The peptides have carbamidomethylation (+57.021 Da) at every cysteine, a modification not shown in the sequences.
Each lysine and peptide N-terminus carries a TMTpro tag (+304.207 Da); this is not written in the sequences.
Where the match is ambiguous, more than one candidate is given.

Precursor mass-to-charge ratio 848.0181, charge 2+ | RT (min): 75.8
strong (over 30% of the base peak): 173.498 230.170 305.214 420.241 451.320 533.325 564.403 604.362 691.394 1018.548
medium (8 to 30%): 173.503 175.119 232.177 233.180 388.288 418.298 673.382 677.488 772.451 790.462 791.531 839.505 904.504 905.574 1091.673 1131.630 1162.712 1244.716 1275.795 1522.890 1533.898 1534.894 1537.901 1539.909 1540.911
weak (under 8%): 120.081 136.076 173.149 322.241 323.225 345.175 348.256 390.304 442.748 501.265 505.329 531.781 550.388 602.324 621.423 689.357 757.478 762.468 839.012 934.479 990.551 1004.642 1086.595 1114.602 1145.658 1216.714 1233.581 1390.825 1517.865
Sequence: DLASVNNLLK
Estimated confidence: 0.99
Other possibilities: -
Formula: C63[13C]14H133N15[15N]4O22; Monoisotopic mass: 1694.0224 Da; Precursor error: -0.4 ppm; Bond coverage: 9 of 9; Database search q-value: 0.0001; Stretches of unproven order: none
Labelled peaks: 305.214: whole tag | 420.241: b1 | 451.320: y1 | 505.329: a2 | 533.325: b2 | 564.403: y2 | 604.362: b3 | 673.382: b4-H2O | 677.488: y3 | 691.394: b4 | 762.468: a5 | 772.451: b5-H2O | 790.462: b5 | 791.531: y4 | 839.012: p-H2O^2+ | 839.505: p-NH3^2+ | 904.504: b6 | 905.574: y5 | 990.551: a7 | 1004.642: y6 | 1018.548: b7 | 1091.673: y7 | 1114.602: b8-NH3 | 1131.630: b8 | 1162.712: y8 | 1216.714: a9 | 1244.716: b9 | 1275.795: y9

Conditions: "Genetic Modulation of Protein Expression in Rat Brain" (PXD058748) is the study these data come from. Organism(s): Rattus norvegicus. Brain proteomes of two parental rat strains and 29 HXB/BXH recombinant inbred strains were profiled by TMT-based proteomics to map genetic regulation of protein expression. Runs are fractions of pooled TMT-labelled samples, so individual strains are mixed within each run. The sample: material: whole brain. The sample was digested using trypsin. Instrument: Orbitrap Fusion, HCD.